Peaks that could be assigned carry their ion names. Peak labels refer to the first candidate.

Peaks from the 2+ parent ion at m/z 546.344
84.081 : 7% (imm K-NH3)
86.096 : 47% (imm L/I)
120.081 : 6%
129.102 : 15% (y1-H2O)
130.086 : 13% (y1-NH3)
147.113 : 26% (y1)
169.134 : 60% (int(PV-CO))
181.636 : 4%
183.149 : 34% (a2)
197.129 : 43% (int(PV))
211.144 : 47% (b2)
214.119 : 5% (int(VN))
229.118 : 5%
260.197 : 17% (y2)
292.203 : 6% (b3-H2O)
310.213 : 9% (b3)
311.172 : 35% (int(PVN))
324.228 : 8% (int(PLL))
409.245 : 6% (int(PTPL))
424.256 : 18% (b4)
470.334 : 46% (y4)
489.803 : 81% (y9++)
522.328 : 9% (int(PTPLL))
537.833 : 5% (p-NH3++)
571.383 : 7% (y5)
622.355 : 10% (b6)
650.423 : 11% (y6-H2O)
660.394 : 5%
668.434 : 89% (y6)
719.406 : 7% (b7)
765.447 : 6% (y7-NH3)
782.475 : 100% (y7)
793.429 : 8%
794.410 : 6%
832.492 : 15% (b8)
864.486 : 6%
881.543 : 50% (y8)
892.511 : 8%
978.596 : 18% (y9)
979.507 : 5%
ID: LPVNPTPLLK (prob. 0.99)
Monoisotopic mass: 1090.6750 Da | Matched intensity: 94% | Source protein: UDP-arabinopyranose mutase 2 (RGP2, Q9LFW1) | Position in protein: 10-19 | Peptide ends: one end was not made by the enzyme

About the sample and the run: organism=Arabidopsis thaliana. Protease for the digest: trypsin. Instrument: Orbitrap Fusion, HCD.